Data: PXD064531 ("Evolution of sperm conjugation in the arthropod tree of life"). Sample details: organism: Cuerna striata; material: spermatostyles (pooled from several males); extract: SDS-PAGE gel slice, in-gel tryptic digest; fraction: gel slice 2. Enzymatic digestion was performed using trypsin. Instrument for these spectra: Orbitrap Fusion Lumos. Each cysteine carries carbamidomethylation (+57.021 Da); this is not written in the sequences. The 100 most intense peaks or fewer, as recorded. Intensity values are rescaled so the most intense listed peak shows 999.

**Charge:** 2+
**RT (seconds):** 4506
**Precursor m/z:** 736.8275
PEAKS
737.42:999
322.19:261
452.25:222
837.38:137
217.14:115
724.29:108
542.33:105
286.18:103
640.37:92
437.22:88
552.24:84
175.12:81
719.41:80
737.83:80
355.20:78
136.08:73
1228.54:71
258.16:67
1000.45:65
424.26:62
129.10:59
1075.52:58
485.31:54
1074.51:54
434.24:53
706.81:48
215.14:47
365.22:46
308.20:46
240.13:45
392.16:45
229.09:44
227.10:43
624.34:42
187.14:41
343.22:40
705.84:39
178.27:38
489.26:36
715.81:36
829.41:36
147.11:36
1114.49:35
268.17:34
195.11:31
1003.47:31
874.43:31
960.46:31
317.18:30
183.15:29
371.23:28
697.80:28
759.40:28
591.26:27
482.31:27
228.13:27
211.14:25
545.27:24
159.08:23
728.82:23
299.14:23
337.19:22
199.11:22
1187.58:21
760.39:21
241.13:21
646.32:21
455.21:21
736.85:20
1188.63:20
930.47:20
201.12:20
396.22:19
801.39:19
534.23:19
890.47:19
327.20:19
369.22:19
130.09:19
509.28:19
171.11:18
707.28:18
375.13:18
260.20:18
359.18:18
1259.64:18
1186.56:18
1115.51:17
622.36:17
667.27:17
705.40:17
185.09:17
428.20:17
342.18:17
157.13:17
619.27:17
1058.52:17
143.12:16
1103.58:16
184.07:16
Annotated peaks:
m/z 136.08: Imm-Y
m/z 175.12: y1
m/z 217.14: a2
m/z 322.19: y2
m/z 342.18: internal-LNN
m/z 359.18: b3
m/z 392.16: internal-NNY
m/z 437.22: y3
m/z 455.21: b4-H2O
m/z 534.23: y4-H2O
m/z 552.24: y4
m/z 667.27: y5
m/z 724.29: y6
m/z 837.38: y7
m/z 1000.45: y8
m/z 1114.49: y9
m/z 1228.54: y10
Top hit: MLNNYIGDN(deam)DFR, 99%
Mods: deamidation on N9
Formula: C63H93N17O22S
Monoisotopic mass: 1471.6402 Da
Error: +0.2 ppm
Explained intensity: 24%
Cleavages seen: 10 of 11
From protein: Aminopeptidase (g.39303, A0A1B6FHQ9)
Protein positions: 496-507
Neutral mass: 1471.640 Da
Stretches of unproven order: M1-L2